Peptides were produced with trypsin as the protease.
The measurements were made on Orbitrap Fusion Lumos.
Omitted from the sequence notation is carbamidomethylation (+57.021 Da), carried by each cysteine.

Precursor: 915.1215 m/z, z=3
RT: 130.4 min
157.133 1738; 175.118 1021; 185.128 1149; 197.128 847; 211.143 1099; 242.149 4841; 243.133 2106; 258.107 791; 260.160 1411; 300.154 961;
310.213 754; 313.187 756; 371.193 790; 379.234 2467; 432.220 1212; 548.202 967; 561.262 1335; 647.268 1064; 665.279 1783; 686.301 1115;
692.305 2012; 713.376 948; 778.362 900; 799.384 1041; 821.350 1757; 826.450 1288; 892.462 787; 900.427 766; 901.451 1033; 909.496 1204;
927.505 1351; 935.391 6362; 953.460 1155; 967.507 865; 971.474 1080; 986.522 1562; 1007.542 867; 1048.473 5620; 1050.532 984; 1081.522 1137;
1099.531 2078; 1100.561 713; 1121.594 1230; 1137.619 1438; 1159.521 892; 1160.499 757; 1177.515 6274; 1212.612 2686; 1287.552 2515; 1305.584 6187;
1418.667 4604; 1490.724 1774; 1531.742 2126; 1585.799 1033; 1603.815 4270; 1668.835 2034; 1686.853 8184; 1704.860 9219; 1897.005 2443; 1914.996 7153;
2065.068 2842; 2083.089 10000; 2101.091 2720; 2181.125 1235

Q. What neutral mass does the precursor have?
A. Neutral mass = 3 × (m/z − 1.00728) = 2742.343 Da.

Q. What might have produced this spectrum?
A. AIDEEQLTAQILLQELNEMEQER (confident)

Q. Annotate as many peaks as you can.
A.
a2	157.133
y1	175.118
b2	185.128
b3	300.154
internal AQI	313.187
internal EQL	371.193
y3	432.220
y4	561.262
b6	686.301
y5	692.305
b7	799.384
y6	821.350
b8	900.427
y7	935.391
b9-H2O	953.460
b9	971.474
y8	1048.473
b10-H2O	1081.522
b10	1099.531
y9-H2O	1159.521
y9-NH3	1160.499
y9	1177.515
b11	1212.612
y10-H2O	1287.552
y10	1305.584
y11	1418.667
y12	1531.742